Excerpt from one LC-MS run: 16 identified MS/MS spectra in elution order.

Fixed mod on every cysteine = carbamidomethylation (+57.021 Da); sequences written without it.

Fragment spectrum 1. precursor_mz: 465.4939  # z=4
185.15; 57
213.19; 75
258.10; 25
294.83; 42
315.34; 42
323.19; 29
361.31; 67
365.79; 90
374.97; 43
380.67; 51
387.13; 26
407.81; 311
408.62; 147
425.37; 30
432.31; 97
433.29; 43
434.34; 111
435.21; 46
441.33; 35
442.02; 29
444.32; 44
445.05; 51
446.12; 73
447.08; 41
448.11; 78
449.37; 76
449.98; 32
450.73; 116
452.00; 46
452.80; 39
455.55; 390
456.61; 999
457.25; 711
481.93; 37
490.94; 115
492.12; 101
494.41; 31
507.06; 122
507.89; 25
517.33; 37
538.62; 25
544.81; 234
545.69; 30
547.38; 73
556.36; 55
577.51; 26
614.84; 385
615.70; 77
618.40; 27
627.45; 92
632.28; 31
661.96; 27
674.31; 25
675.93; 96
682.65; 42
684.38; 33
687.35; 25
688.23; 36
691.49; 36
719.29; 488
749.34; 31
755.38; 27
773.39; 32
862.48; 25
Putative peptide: QVLHQCLIHTHMSVR (firm, 99%)
Mass error: +0.6 ppm
Matched intensity: 30%
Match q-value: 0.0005
Protein match: Phosphoenolpyruvate carboxylase 1 (Ppc1, P81831)
Position in protein: 381-395
Explained peaks: y3 = 361.31; y6 2+ = 365.79; y7 2+ = 434.34; b11 3+ = 456.61; y8 2+ = 490.94; y12 3+ = 507.06; y13 3+ = 544.81; y9 2+ = 547.38; y10 2+ = 627.45; y11 2+ = 691.49

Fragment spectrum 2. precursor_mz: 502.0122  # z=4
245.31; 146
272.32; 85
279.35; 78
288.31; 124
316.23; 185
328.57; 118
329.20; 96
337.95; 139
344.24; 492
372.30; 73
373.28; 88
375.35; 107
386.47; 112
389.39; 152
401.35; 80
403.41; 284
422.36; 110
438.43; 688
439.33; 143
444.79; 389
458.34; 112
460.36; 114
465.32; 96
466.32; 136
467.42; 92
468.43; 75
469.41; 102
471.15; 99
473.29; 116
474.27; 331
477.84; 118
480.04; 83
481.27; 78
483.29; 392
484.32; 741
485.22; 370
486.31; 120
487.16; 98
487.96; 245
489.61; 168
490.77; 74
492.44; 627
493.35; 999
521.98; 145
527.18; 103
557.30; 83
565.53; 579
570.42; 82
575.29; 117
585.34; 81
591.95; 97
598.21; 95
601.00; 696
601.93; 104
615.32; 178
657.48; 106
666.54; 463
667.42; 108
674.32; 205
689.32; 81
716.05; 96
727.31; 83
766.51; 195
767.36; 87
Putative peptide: HHQATVMASLKDPDVSIR (firm, 99%)
Mass error: -0.7 ppm
Matched intensity: 29%
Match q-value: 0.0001
Protein match: Clathrin adaptor alpha/beta/gamma-adaptin appendage Ig-like subdomain domain-containing protein (CHLRE_12g488850v5, A0A2K3D282)
Position in protein: 387-404
Explained peaks: y2 or b5 2+ = 288.31; y3 = 375.35; b7 2+ or b3 = 403.41; y12 3+ = 444.79; y4 or b4 = 474.27; y9 2+ = 521.98; y10 2+ = 565.53; b5 = 575.29; y11 2+ = 601.00; y12 2+ = 666.54; b6 = 674.32; y13 2+ = 716.05; b14 2+ or y14 2+ = 766.51

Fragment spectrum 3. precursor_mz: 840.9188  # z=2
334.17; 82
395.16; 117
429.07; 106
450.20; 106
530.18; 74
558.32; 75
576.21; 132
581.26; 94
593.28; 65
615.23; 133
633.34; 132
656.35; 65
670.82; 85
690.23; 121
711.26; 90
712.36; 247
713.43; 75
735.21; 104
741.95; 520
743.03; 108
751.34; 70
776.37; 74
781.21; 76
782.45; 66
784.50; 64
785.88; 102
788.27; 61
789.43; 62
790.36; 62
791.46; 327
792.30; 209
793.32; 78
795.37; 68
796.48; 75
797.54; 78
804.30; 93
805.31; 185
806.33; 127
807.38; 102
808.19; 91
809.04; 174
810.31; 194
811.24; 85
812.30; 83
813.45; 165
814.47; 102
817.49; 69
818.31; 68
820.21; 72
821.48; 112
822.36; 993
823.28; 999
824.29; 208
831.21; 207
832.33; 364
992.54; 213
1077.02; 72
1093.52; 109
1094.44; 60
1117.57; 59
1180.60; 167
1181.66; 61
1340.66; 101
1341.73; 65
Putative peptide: LVGACSTCPSSTVTLK (good, 90%)
Mass error: +0.5 ppm
Matched intensity: 11%
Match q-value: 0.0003
Protein match: Scaffold protein Nfu/NifU N-terminal domain-containing protein (CHLRE_12g504150v5, A0A2K3D318)
Position in protein: 216-231
Explained peaks: y12 2+ = 670.82; y7 or y14 2+ = 735.21; y15 2+ = 784.50; y9 = 992.54; y10 = 1093.52; y10 13C = 1094.44; y11 = 1180.60; y11 13C = 1181.66; y12 = 1340.66; y12 13C = 1341.73

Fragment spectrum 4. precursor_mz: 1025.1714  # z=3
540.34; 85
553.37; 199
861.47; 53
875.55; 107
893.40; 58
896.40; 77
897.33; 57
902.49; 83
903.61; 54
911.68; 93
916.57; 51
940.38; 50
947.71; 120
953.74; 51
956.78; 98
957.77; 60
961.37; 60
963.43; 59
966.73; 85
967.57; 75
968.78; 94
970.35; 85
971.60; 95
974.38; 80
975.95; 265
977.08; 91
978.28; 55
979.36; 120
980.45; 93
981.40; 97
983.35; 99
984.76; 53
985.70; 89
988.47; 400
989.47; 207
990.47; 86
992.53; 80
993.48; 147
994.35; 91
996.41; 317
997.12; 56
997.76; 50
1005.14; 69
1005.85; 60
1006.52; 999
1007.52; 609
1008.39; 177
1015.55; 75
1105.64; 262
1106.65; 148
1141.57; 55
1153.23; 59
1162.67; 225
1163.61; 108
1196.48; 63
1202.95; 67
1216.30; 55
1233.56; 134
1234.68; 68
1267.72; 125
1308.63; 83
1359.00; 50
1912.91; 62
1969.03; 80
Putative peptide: ASGAATPNPGATAAGSGPTMTAAGPPAASAAPAQPK (good, 90%)
Mass error: -0.4 ppm
Matched intensity: 39%
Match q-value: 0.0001
Protein match: protein-serine/threonine phosphatase (CHLRE_02g141250v5, A0A2K3E435)
Position in protein: 420-455
Explained peaks: y5 = 540.34; y12 2+ = 553.37; y10-H2O = 893.40; y20 2+ = 896.40; y10 = 911.68; b23-H2O 2+ = 947.71; b23 2+ = 956.78; y22 2+ = 968.78; b24-H2O 2+ = 975.95; b12-NH3 = 979.36; b12-NH3 13C = 980.45; b12 = 996.41; y12 = 1105.64; y12 13C = 1106.65; b28 2+ = 1153.23; y13 = 1162.67; y13 13C = 1163.61; b29 2+ = 1196.48; y28 2+ = 1202.95; y14 = 1233.56; y14 13C = 1234.68; b31 2+ = 1267.72; y30 2+ = 1308.63; y31 2+ = 1359.00; b24 = 1969.03

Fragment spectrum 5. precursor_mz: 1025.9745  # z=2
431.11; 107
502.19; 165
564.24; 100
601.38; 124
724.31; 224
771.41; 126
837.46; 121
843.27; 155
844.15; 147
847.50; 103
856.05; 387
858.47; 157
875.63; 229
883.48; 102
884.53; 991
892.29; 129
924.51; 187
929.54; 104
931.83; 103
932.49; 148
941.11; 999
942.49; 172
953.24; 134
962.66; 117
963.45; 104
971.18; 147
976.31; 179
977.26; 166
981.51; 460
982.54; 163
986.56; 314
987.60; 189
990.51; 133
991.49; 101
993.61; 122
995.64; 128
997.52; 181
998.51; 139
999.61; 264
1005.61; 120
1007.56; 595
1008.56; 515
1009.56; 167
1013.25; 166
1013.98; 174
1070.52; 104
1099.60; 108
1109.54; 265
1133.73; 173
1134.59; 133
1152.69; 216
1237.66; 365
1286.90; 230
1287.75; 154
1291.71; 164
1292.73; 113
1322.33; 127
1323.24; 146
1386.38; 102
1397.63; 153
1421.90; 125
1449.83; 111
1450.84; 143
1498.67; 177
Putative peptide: AVLGPDTCQQGSLCNFQR (firm, 99%)
Mass error: -0.8 ppm
Matched intensity: 39%
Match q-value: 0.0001
Protein match: Alanine--tRNA ligase (CHLRE_08g368900v5, A0A2K3DH31)
Position in protein: 660-677
Explained peaks: y4 = 564.24; y5 = 724.31; y6 = 837.46; y14 2+ = 856.05; y15 2+ = 884.53; y7 = 924.51; y16 2+ = 941.11; b9 = 942.49; y8 = 981.51; y8 13C = 982.54; y17 2+ = 990.51; b10 = 1070.52; a11 = 1099.60; y9 = 1109.54; y10 = 1237.66; y11 = 1397.63; y12 = 1498.67

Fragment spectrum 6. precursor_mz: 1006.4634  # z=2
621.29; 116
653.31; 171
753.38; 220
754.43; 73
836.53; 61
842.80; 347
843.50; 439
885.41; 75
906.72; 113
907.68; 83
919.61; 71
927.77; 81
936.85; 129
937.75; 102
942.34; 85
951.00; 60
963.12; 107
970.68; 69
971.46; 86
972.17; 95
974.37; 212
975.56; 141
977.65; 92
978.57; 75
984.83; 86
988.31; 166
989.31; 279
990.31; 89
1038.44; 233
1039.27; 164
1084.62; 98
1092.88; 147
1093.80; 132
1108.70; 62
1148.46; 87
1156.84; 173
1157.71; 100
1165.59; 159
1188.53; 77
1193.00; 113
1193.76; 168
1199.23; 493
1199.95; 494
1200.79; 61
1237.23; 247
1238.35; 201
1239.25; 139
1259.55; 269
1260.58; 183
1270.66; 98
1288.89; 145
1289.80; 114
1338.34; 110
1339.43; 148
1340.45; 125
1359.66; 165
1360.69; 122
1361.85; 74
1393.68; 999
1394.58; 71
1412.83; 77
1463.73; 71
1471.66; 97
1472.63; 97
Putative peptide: VLDGRPDAWYADEEYGR (good, 90%)
Mass error: +2.5 ppm
Matched intensity: 20%
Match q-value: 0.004
Protein match: Lipoxygenase (CHLRE_12g512300v5, A0A2K3D2I6)
Position in protein: 553-569
Explained peaks: b6-NH3 = 621.29; y5 = 653.31; b7 = 753.38; b7 13C = 754.43; y14 2+ = 842.80; b16 2+ = 919.61; y9 = 1188.53; y10 = 1259.55; y10 13C = 1260.58; b12 = 1359.66; b12 13C = 1360.69; y12 = 1471.66; y12 13C = 1472.63

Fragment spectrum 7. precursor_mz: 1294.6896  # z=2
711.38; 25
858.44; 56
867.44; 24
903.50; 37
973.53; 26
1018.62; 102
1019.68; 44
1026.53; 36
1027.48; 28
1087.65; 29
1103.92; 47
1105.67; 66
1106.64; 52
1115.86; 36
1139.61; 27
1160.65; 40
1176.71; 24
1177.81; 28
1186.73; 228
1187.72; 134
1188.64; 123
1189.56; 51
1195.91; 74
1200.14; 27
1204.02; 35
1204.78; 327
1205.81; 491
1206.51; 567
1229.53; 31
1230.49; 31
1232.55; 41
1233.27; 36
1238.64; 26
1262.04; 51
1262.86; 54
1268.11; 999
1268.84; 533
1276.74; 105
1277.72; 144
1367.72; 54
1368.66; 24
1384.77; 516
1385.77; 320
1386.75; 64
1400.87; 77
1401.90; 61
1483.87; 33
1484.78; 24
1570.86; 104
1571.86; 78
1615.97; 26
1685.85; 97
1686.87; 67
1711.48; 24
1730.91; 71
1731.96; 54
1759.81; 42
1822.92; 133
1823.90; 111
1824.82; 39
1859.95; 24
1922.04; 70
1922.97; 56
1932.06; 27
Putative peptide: VVAIGNIVHDSVPVSQDEANNAIVK (firm, 99%)
Mass error: +1.6 ppm
Matched intensity: 45%
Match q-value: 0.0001
Protein match: serine--tRNA ligase (CHLRE_03g189400v5, A8IRT6)
Position in protein: 105-129
Explained peaks: y7-H2O = 711.38; y8 = 858.44; b9 = 903.50; y9 = 973.53; b10 = 1018.62; b10 13C = 1019.68; b11-H2O = 1087.65; b11 = 1105.67; b11 13C = 1106.64; a12 = 1176.71; b12-H2O = 1186.73; y11 = 1188.64; y11 13C = 1189.56; b12 = 1204.78; y13-NH3 = 1367.72; y13-NH3 13C = 1368.66; y13 = 1384.77; y13 13C = 1385.77; b14 = 1400.87; b14 13C = 1401.90; y14 = 1483.87; y14 13C = 1484.78; y15 = 1570.86; y15 13C = 1571.86; b16 = 1615.97; y16 = 1685.85; y16 13C = 1686.87; b17 = 1730.91; b17 13C = 1731.96; y17 = 1822.92; y17 13C = 1823.90; b18 = 1859.95; y18 = 1922.04; y18 13C = 1922.97

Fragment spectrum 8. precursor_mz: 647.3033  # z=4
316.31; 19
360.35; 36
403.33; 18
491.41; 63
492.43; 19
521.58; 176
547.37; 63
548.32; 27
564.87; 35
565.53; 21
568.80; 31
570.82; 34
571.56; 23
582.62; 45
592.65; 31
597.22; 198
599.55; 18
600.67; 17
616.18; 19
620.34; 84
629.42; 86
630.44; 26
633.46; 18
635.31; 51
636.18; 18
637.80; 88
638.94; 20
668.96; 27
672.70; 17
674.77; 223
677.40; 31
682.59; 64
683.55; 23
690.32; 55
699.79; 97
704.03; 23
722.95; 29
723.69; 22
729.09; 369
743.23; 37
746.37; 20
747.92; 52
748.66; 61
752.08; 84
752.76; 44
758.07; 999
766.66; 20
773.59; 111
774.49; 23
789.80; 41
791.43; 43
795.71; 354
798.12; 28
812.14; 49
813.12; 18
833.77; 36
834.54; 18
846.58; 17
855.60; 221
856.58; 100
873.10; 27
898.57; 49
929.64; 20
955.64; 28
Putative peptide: SDISYYLNSHHIDIHNWMAGGR (firm, 99%)
Mass error: -1.1 ppm
Matched intensity: 54%
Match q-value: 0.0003
Protein match: Gfo/Idh/MocA-like oxidoreductase N-terminal domain-containing protein (CHLRE_07g342750v5, A0A2K3DKJ3)
Position in protein: 210-231
Explained peaks: y9 2+ = 521.58; y16 3+ = 620.34; y11 2+ = 635.31; y17 3+ = 674.77; y6 = 677.40; y12 2+ = 704.03; y18 3+ or b6 = 729.09; y19 3+ = 758.07; b13 2+ = 773.59; y7 = 791.43; y20 3+ = 795.71; y15 2+ = 873.10; b15 2+ = 898.57; y16 2+ = 929.64; b16 2+ = 955.64

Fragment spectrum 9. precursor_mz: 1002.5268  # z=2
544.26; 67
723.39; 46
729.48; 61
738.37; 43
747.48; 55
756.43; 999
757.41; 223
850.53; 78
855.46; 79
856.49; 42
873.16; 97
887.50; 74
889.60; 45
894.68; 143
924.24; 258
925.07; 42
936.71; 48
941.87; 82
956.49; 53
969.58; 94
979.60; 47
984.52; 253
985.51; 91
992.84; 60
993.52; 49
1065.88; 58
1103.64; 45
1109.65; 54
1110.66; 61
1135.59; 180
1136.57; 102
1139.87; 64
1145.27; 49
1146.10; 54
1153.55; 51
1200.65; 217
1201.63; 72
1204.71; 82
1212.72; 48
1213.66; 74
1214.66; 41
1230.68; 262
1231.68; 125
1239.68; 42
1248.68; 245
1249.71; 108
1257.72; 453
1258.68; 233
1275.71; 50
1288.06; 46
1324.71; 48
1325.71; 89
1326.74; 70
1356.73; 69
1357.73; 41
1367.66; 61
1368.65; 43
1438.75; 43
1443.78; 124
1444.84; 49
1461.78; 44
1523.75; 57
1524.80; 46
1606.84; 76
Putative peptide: QLGVYSVGPFTVPPGAESAK (good, 90%)
Mass error: +1.3 ppm
Matched intensity: 55%
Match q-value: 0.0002
Protein match: Uncharacterized protein (CHLRE_16g677000v5, A0A2K3CVB0)
Position in protein: 432-451
Explained peaks: b7-H2O = 729.48; y8-H2O = 738.37; b7 = 747.48; y8 = 756.43; y8 13C = 757.41; y9 = 855.46; y9 13C = 856.49; y18-H2O 2+ = 873.16; y10 = 956.49; precursor-H2O 2+ = 993.52; y11 = 1103.64; y12 = 1200.65; y12 13C = 1201.63; b12-H2O = 1230.68; y13-H2O = 1239.68; b12 = 1248.68; b12 13C = 1249.71; y13 = 1257.72; y13 13C = 1258.68; y14 = 1356.73; y14 13C = 1357.73; y15 = 1443.78; y15 13C = 1444.84; y16 = 1606.84

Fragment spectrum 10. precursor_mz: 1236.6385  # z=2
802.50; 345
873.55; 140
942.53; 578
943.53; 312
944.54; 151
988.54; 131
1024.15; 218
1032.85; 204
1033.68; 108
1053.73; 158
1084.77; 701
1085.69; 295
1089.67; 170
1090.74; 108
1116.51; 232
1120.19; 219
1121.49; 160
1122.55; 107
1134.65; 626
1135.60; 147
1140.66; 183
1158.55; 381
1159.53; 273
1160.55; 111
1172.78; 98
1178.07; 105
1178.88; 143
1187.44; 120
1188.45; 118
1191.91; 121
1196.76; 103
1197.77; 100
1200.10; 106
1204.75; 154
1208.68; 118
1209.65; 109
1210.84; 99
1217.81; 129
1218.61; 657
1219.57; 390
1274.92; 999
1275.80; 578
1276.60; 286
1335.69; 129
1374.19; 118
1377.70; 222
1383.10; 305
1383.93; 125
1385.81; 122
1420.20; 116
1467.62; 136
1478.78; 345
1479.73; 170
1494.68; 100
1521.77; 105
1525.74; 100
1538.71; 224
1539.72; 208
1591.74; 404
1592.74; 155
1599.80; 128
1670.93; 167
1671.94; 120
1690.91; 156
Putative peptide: GLAALPTSAVLTTCGADAPSASELAK (good, 90%)
Mass error: +1.9 ppm
Matched intensity: 24%
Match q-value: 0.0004
Protein match: Nucleotide-diphospho-sugar transferase domain-containing protein (CHLRE_13g573700v5, A0A2K3CZV2)
Position in protein: 320-345
Explained peaks: y8 = 802.50; y9 = 873.55; y10 = 988.54; y21 2+ = 1024.15; y12 = 1116.51; b13 = 1196.76; y13 = 1276.60; y14 = 1377.70; a15 = 1385.81; y15 = 1478.78; y15 13C = 1479.73; y16 = 1591.74; y16 13C = 1592.74; b17 = 1599.80; b18 = 1670.93; b18 13C = 1671.94; y17 = 1690.91

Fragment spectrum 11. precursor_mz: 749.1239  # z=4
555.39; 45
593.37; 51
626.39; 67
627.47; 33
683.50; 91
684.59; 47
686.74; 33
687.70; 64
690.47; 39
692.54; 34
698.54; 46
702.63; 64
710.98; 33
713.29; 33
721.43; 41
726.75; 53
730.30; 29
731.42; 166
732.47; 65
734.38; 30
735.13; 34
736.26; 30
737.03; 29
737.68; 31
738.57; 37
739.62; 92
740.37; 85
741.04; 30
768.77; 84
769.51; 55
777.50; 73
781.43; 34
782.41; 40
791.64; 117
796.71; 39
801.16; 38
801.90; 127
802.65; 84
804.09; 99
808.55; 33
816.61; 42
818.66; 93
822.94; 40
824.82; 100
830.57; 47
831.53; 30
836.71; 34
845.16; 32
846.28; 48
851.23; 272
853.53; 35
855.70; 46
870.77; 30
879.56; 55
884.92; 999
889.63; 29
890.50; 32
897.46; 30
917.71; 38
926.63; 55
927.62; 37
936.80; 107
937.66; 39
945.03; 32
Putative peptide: DAGVTFVAQPMAHDNRPFSFLVYAPSR (good, 95%)
Mass error: +0.4 ppm
Matched intensity: 28%
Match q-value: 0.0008
Protein match: 1,4-alpha-glucan branching enzyme (CHLRE_06g270100v5, A0A2K3DNA7)
Position in protein: 807-833
Explained peaks: y5 = 593.37; y21 3+ = 801.90; y23 3+ = 884.92; y25 3+ = 936.80

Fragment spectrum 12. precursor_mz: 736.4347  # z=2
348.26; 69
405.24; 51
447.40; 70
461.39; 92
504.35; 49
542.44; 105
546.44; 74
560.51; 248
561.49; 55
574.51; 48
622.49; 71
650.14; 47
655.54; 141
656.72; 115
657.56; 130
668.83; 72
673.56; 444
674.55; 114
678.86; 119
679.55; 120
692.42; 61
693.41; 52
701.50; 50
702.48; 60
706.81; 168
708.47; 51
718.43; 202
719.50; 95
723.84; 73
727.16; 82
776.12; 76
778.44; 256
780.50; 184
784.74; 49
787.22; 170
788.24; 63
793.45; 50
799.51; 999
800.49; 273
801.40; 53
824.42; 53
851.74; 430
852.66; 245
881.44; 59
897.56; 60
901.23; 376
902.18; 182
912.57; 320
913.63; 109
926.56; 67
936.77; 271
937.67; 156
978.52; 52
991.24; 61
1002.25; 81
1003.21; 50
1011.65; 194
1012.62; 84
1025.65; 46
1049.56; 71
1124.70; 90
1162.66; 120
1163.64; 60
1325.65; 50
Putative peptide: TFVIVIPGVVSANR (firm, 99%)
Mass error: -0.7 ppm
Matched intensity: 43%
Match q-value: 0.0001
Protein match: amino-acid N-acetyltransferase (CHLRE_02g144800v5, A8J0U5)
Position in protein: 111-124
Explained peaks: b3 = 348.26; y4 = 447.40; b4 = 461.39; b5-H2O = 542.44; y5 = 546.44; b5 = 560.51; b5 13C = 561.49; b6-H2O = 655.54; b6 = 673.56; b6 13C = 674.55; y7 = 702.48; y8 = 799.51; y8 13C = 800.49; y9 = 912.57; y9 13C = 913.63; b9 = 926.56; y10 = 1011.65; y10 13C = 1012.62; b10 = 1025.65; y11 = 1124.70

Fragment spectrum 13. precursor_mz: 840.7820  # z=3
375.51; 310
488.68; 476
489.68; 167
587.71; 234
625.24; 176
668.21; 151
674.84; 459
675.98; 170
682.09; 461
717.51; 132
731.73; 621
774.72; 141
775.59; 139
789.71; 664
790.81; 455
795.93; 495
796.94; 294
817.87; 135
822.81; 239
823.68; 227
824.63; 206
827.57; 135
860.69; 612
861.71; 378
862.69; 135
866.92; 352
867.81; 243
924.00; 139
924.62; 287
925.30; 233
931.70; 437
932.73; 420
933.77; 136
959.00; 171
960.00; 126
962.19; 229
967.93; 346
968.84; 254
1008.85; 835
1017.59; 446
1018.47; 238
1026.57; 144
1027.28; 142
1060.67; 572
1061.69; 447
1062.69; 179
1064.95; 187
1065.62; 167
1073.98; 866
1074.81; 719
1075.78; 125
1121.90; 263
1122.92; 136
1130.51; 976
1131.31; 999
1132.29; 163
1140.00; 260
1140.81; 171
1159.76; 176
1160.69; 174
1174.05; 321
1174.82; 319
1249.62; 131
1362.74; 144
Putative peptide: IENLEGLVHAGDIVEAADSVLLSR (firm, 99%)
Mass error: +0.4 ppm
Matched intensity: 42%
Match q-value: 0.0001
Protein match: Pyruvate kinase (CHLRE_02g147900v5, A0A2K3E3L1)
Position in protein: 257-280
Explained peaks: y3 = 375.51; y4 = 488.68; y4 13C = 489.68; y5 = 587.71; b12 2+ = 625.24; y6 = 674.84; y6 13C = 675.98; y7 = 789.71; y8 = 860.69; y8 13C = 861.71; b17 2+ = 866.92; y9 = 931.70; b19 2+ = 967.93; y10 = 1060.67; y10 13C = 1061.69; b21-H2O 2+ = 1064.95; b21 2+ = 1073.98; b22 2+ = 1130.51; y22 2+ = 1140.00; y11 = 1159.76; b23 2+ = 1174.05

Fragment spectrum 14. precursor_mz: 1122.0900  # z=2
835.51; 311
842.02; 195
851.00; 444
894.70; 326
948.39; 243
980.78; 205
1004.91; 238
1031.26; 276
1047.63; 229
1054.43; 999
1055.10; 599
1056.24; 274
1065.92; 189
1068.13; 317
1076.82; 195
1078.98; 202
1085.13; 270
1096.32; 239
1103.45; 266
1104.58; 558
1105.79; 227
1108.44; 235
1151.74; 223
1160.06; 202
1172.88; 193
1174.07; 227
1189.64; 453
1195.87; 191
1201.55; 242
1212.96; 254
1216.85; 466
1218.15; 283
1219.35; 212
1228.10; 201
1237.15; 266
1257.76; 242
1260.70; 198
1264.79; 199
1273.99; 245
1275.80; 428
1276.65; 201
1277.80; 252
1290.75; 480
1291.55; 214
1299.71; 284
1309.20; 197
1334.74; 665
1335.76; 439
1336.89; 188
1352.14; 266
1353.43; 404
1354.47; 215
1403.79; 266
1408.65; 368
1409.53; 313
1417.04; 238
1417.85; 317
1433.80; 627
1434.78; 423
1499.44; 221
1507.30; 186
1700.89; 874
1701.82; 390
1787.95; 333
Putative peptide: NDLLSPGIVGTEVINGFLDNR (good, 90%)
Mass error: +2.7 ppm
Matched intensity: 29%
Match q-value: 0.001
Protein match: USP domain-containing protein (CHLRE_12g508250v5, A0A2K3D2Q9)
Position in protein: 1367-1387
Explained peaks: y7 = 835.51; y16 2+ = 851.00; y17 2+ = 894.70; y8 = 948.39; y9 = 1047.63; y11-NH3 = 1260.70; y11 or b13-H2O = 1277.80; y12 = 1334.74; y12 13C = 1335.76; y13 = 1433.80; y13 13C = 1434.78; y16 = 1700.89; y16 13C = 1701.82; y17 = 1787.95

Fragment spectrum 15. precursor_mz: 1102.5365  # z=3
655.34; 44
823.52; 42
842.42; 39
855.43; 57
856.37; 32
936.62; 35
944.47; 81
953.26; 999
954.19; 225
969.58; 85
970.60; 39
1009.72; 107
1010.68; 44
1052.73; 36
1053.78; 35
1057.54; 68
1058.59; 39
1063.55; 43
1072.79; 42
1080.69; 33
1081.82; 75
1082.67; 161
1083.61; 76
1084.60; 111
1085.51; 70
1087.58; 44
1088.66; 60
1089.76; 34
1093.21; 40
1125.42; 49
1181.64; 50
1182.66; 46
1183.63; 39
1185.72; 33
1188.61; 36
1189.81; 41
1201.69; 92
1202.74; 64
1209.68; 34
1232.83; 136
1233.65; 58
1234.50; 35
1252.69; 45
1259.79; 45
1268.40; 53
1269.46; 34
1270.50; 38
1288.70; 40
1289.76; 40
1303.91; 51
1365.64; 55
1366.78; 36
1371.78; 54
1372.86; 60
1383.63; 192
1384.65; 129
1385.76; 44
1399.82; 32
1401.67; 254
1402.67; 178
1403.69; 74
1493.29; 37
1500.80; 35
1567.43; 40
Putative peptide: ELAADAEAASQSGSLPGGGGAQQAVLNSLFDAFR (good, 90%)
Mass error: -2.5 ppm
Matched intensity: 61%
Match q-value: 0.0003
Protein match: SAP domain-containing protein (CHLRE_13g607500v5, A0A2K3D1K3)
Position in protein: 269-302
Explained peaks: y5 = 655.34; b9 = 842.42; y19-NH3 2+ or y19-H2O 2+ = 944.47; y19 2+ = 953.26; y8 = 969.58; y8 13C = 970.60; y20 2+ = 1009.72; b11 = 1057.54; b11 13C = 1058.59; y22 2+ = 1081.82; y9 = 1082.67; y9 13C = 1083.61; y10 = 1181.64; y10 13C = 1182.66; b13 = 1201.69; b13 13C = 1202.74; y25 2+ = 1232.83; y11 = 1252.69; y26 2+ = 1268.40; b14 = 1288.70; b14 13C = 1289.76; y27 2+ = 1303.91; b15-H2O = 1383.63; b30 2+ = 1399.82; b15 = 1401.67; b15 13C = 1402.67

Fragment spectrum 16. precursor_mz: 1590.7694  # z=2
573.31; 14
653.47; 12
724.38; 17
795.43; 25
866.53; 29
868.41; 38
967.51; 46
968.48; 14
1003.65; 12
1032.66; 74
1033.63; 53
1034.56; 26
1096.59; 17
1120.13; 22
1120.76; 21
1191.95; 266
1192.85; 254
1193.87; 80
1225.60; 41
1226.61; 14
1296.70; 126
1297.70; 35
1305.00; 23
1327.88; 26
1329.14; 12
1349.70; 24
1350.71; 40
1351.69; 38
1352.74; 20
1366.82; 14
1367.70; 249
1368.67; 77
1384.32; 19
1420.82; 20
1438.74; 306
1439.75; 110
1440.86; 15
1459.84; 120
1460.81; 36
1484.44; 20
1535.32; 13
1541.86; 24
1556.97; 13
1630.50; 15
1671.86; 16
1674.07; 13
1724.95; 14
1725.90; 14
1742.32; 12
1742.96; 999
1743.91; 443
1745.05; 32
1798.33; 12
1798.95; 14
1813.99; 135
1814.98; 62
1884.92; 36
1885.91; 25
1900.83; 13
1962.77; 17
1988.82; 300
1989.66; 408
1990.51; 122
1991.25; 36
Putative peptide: (+42.01)-SDGEAAPVVVEEAAAPGEPMDINTAVQMVLK (good, 90%)
Mass error: -3.9 ppm
Matched intensity: 60%
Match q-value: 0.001
Protein match: 40S ribosomal protein S12 (CHLRE_04g214503v5, A8J9T0)
Position in protein: 2-32
Explained peaks: b6 = 573.31; b9 = 868.41; b10 = 967.51; b10 13C = 968.48; y9 = 1003.65; b11 = 1096.59; b12 = 1225.60; b12 13C = 1226.61; b13 = 1296.70; b13 13C = 1297.70; y25 2+ = 1305.00; b14-H2O = 1349.70; b14-NH3 = 1350.71; b14-NH3 13C = 1351.69; b14 = 1367.70; b14 13C = 1368.67; b15-H2O = 1420.82; b15 = 1438.74; b15 13C = 1439.75; y13 = 1459.84; y13 13C = 1460.81; y16-H2O = 1724.95; y16 = 1742.96; y16 13C = 1743.91; y17 = 1813.99; y17 13C = 1814.98; y18 = 1884.92; y18 13C = 1885.91

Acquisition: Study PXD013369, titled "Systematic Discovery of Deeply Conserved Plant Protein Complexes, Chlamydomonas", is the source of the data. Sample: Chlamydomonas reinhardtii. Sample details: run type: fraction series; material: whole cells; fraction: 50. Digestion protease: trypsin. Fragmentation was carried out by CID. Fragment m/z values are accurate only to about 0.5.